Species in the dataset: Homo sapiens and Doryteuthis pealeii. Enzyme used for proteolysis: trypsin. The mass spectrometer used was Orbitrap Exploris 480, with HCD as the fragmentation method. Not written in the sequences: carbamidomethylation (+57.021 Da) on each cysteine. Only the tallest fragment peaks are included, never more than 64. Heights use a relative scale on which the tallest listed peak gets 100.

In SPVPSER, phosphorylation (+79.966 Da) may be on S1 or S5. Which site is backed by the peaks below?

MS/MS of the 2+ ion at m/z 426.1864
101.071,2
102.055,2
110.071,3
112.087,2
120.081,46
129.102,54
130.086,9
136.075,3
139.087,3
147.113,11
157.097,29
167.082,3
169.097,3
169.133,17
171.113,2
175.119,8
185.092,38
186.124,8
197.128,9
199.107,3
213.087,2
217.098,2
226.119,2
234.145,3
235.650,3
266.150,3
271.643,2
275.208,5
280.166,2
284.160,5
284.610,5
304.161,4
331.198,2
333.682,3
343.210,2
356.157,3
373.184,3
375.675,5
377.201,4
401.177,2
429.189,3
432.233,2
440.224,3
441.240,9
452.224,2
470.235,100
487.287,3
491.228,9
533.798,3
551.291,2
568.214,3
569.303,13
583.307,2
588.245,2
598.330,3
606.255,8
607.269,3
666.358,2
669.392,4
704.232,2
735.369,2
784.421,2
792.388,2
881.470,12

SPVPS[Phospho]ER, modified at S5. Placement on S5 fits b2 at 185.092, b3 at 284.160 and y4^2+ at 284.610; placement on S1 does not.

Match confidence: 0.99
Assigned peaks: 175.119 = y1 | 304.161 = y2 | 568.214 = y4 | 284.610 = y4^2+ | 185.092 = b2 | 284.160 = b3 | 373.184 = y3-98 | 470.235 = y4-98 | 569.303 = y5-98 | 666.358 = y6-98 | 333.682 = y6-98^2+ | 167.082 = b2-18 | 266.150 = b3-18 | 157.097 = a2 | 377.201 = prec-98^2+ | 169.133 = int. PV-28 | 197.128 = int. PV | 102.055 = Imm-E | 112.087 = Imm-R-17